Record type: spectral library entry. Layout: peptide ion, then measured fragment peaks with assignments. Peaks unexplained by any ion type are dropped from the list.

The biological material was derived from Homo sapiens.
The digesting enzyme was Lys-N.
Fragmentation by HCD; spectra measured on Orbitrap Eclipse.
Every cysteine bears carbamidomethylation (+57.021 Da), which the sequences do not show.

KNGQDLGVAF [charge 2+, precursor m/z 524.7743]
120.08 845 immonium F
166.09 999 y1+
237.12 486 y2+
286.14 75 DLG internal
385.21 66 DLGV internal
543.25 110 b5+
656.33 85 b6+
695.35 103 b7-H2O+
696.33 85 b7-NH3+
713.36 654 b7+
784.43 217 a8+
794.41 92 b8-H2O+
812.42 460 b8+
883.46 158 b9+
Chance of being right: 99%

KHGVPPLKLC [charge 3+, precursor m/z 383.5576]
179.05 203 y1+
195.09 109 HG internal
210.62 704 y3++
242.19 155 LK internal
260.16 149 b5++
266.16 204 b2+
294.15 217 HGV internal
315.68 209 y5++
339.24 279 PLK internal
364.21 453 y6++
420.23 504 y3+
422.25 453 b4+
452.32 265 PLKL internal
533.31 154 y4+
630.36 999 y5+
727.41 272 y6+
Chance of being right: 99%

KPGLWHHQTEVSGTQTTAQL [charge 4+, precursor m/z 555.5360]
132.10 999 y1+
243.13 513 y2-NH3+
492.76 273 b8++
534.28 214 b9-H2O++
543.28 339 b9++
598.80 252 b10-H2O++
607.81 781 b10++
643.34 233 y6-H2O+
657.34 599 b11++
692.34 281 b12-NH3++
700.86 278 b12++
719.40 275 b6+
720.36 268 b13-H2O++
729.37 413 b13++
770.89 481 b14-H2O++
779.89 432 b14++
Chance of being right: 99%